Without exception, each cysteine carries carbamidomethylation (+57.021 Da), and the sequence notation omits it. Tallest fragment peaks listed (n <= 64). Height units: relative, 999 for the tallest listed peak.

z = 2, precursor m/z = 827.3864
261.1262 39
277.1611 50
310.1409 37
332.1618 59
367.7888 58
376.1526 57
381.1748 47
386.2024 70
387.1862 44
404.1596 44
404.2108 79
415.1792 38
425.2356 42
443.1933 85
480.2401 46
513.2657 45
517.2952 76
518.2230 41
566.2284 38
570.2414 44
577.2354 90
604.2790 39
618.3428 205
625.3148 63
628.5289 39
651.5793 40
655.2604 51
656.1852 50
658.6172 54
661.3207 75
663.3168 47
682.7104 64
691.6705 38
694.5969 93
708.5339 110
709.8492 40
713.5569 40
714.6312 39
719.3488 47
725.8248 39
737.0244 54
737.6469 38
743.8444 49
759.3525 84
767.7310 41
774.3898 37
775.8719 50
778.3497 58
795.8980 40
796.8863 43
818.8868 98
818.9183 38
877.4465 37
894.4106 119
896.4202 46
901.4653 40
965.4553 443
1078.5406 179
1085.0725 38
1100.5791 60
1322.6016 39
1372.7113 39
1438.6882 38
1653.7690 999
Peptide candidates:
* AM[+15.9949]LDELAM[+15.9949]ETLQEK	0.99
PTMs: oxidation on M2 and oxidation on M8 | Mass error: -3.3 ppm | Matched intensity: 49% | Backbone bonds with an ion: 7 of 13 | Source protein: GRIP1 associated protein 1 (GRIPAP1, A0A3Q1N3E6) | Order not shown by the fragments: A1-L3, D4-E5, M8-E9, Q12-K14
Fragment annotation: 332.1618 (b3), 376.1526 (int(M[+15.9949]LD)), 386.2024 (y3-H2O), 387.1862 (y3-NH3), 404.2108 (y3), 517.2952 (y4), 618.3428 (y5), 625.3148 (b6-CH4SO), 894.4106 (y7), 965.4553 (y8), 1078.5406 (y9), 1322.6016 (y11), 1653.7690 (p)

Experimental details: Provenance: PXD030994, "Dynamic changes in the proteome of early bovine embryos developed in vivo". The material is from Bos taurus. Enzymatic digestion was performed using trypsin. The instrument in this experiment was timsTOF Pro.